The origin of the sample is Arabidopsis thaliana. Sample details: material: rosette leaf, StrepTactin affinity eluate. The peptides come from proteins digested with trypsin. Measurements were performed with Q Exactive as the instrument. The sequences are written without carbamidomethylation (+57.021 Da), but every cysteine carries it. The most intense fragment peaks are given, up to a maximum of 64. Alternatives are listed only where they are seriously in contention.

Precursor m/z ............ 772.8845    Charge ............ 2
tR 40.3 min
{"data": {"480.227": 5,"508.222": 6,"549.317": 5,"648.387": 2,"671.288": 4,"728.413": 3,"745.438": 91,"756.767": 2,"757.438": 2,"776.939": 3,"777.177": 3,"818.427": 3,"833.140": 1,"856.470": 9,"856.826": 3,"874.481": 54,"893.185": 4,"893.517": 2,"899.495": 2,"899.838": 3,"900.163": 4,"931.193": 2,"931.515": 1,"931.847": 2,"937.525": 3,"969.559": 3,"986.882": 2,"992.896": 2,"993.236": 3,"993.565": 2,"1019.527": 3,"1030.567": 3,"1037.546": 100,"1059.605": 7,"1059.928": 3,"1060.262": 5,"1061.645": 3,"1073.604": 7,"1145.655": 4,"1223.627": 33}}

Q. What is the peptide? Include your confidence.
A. SSFWYEPVFQVR (very high, 99%)

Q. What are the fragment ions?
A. 480.227 = a4; 508.222 = b4; 549.317 = y4; 648.387 = y5; 671.288 = b5; 728.413 = y6-NH3; 745.438 = y6; 856.470 = y7-H2O; 874.481 = y7; 1019.527 = y8-H2O; 1037.546 = y8; 1223.627 = y9

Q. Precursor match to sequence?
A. The deviation from the calculated m/z of 772.8803 is +5.5 ppm.